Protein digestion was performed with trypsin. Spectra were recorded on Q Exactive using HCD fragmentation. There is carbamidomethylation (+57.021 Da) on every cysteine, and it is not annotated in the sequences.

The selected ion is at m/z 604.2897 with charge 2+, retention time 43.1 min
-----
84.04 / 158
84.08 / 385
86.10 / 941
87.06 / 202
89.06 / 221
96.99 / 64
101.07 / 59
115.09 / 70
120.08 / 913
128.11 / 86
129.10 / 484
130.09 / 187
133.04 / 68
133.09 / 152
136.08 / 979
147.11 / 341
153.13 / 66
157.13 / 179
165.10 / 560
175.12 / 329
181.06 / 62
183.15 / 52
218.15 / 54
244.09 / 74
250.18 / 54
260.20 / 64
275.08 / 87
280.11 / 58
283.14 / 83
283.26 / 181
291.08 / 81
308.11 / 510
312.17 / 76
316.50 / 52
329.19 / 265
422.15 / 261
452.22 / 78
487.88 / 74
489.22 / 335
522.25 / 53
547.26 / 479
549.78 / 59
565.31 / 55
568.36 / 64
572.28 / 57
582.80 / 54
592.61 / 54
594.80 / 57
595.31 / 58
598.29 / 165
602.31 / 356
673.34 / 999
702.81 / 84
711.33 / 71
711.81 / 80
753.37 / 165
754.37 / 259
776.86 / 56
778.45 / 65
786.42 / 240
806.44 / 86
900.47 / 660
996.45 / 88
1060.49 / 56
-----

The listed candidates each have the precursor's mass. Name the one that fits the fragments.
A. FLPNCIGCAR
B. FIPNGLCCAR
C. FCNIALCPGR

C: FCNIALCPGR. b and y ions matched to peaks: 2 for A, 2 for B and 10 for C.

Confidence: 99%
Marked peaks:
175.12 → y1
329.19 → y3
489.22 → y4
602.31 → y5
673.34 → y6
786.42 → y7
900.47 → y8
1060.49 → y9
308.11 → b2
422.15 → b3
312.17 → y3-NH3
280.11 → a2
275.08 → internal-CN
86.10 → imm. L/I
87.06 → imm. N
120.08 → imm. F
133.04 → imm. C(cam)